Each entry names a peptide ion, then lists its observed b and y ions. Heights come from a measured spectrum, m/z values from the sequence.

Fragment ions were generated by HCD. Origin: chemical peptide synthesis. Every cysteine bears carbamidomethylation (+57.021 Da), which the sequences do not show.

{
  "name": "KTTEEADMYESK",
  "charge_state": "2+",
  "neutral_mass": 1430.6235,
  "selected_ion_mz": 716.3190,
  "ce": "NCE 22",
  "MZ": [147.113, 230.150, 234.145, 331.198, 363.187, 460.240, 526.251, 589.283, 643.266, 652.272, 657.291, 660.320, 772.318, 775.347, 843.355, 906.387, 972.398, 1069.451, 1101.440, 1198.493, 1202.488, 1285.525, 1303.536],
  "i": [18, 23, 91, 7, 8, 14, 11, 13, 5, 8, 57, 8, 16, 44, 15, 12, 23, 12, 22, 70, 56, 26, 100],
  "label": ["y1", "b2", "y2", "b3", "y3", "b4", "y4", "b5", "b11^2", "y11^2", "y5", "b6", "y6", "b7", "y7", "b8", "y8", "b9", "y9", "b10", "y10", "b11", "y11"]
}

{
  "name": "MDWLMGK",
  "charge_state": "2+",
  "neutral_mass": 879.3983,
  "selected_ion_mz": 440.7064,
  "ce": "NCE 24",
  "MZ": [147.113, 204.134, 247.075, 317.673, 335.175, 433.154, 448.259, 546.238, 634.338, 749.365],
  "i": [8, 24, 33, 3, 33, 12, 25, 5, 71, 100],
  "label": ["y1", "y2", "b2", "y5^2", "y3", "b3", "y4", "b4", "y5", "y6"]
}

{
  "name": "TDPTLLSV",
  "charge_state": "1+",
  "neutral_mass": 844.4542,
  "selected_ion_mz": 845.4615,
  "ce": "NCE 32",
  "MZ": [205.118, 217.082, 314.135, 415.182, 528.266, 629.387, 641.350, 728.383],
  "i": [17, 14, 15, 31, 100, 37, 67, 14],
  "label": ["y2", "b2", "b3", "b4", "b5", "y6", "b6", "b7"]
}

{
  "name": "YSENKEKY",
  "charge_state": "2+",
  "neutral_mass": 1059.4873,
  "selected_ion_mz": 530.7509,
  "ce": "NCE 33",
  "MZ": [182.081, 251.103, 310.176, 439.219, 449.219, 681.357, 751.326, 810.399, 879.421, 897.431],
  "i": [21, 27, 21, 18, 47, 24, 13, 39, 16, 100],
  "label": ["y1", "b2", "y2", "y3", "y7^2", "y5", "b6", "y6", "b7", "y7"]
}

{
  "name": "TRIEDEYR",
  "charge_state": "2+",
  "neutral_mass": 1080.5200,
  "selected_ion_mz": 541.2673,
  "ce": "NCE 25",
  "MZ": [175.119, 258.156, 338.182, 467.225, 490.743, 500.283, 582.252, 615.310, 711.294, 744.352, 824.378, 907.416],
  "i": [11, 5, 100, 57, 1, 9, 10, 65, 6, 75, 14, 11],
  "label": ["y1", "b2", "y2", "y3", "y7^2", "b4", "y4", "b5", "y5", "b6", "y6", "b7"]
}

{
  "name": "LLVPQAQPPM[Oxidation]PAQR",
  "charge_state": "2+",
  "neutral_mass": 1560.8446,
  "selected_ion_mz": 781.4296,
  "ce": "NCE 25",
  "MZ": [175.119, 227.175, 326.244, 471.267, 618.811, 622.392, 668.346, 715.356, 750.451, 812.408, 940.467, 1011.504, 1139.563, 1236.615],
  "i": [1, 14, 3, 4, 100, 3, 11, 2, 9, 36, 5, 5, 1, 15],
  "label": ["y1", "b2", "b3", "y4", "y11^2", "b6", "y12^2", "y6", "b7", "y7", "y8", "y9", "y10", "y11"]
}

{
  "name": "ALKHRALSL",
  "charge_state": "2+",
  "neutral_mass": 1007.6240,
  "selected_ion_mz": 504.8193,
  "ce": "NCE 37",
  "MZ": [110.071, 132.102, 185.128, 219.134, 303.695, 339.214, 348.711, 395.756, 412.759, 439.272, 469.301, 559.356, 606.383, 677.421, 696.415, 790.505, 824.510, 937.594],
  "i": [6, 8, 6, 11, 8, 3, 8, 6, 12, 4, 4, 21, 12, 4, 100, 4, 55, 3],
  "label": ["imm. H", "y1", "b2", "y2", "b5^2", "b6^2", "y6^2", "b7^2", "y7^2", "b8^2", "y8^2", "y5", "b5", "b6", "y6", "b7", "y7", "y8"]
}

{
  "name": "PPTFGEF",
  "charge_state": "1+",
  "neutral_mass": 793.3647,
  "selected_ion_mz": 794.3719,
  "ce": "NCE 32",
  "MZ": [166.086, 195.113, 296.160, 352.150, 443.229, 499.219, 500.250, 600.266, 629.293, 697.319],
  "i": [16, 21, 62, 11, 41, 26, 26, 12, 74, 100],
  "label": ["y1", "b2", "b3", "y3", "b4", "y4", "b5", "y5", "b6", "y6"]
}

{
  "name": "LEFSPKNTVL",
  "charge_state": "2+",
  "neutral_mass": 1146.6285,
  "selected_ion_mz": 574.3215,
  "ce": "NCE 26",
  "MZ": [132.102, 231.170, 243.134, 336.208, 390.202, 453.258, 459.240, 477.234, 508.774, 574.356, 671.409, 702.382, 758.441, 816.425, 905.509, 917.473, 1016.541, 1034.552],
  "i": [28, 8, 73, 2, 9, 2, 26, 10, 4, 18, 30, 2, 18, 8, 50, 100, 37, 6],
  "label": ["y1", "y2", "b2", "y6^2", "b3", "y8^2", "b8^2", "b4", "b9^2", "y5", "y6", "b6", "y7", "b7", "y8", "b8", "b9", "y9"]
}